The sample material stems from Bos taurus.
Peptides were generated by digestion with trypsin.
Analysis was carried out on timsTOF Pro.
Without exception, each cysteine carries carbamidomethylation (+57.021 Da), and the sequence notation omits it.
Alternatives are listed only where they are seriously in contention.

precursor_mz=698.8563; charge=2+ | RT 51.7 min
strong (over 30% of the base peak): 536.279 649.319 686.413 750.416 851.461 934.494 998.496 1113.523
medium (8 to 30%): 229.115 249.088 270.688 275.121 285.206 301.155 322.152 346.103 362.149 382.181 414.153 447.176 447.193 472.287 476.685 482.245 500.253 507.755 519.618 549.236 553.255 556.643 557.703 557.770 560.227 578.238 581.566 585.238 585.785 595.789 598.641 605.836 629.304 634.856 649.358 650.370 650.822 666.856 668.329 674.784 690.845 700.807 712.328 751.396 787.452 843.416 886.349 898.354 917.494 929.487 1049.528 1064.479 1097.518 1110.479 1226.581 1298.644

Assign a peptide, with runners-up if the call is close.
VALDM(+15.99)TTLTIM(+15.99)R - very high, 99%

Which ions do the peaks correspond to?
y2 = 322.15, y4-CH4SO = 472.29, y4 = 536.28, y11^2+ = 649.32, y5 = 649.36, precursor-CH4SO^2+ = 666.86, y6-CH4SO = 686.41, y6 = 750.42, b8-H2O = 843.42, y7 = 851.46, y8-CH4SO = 934.49, y8 = 998.50, y9-CH4SO = 1049.53, y9 = 1113.52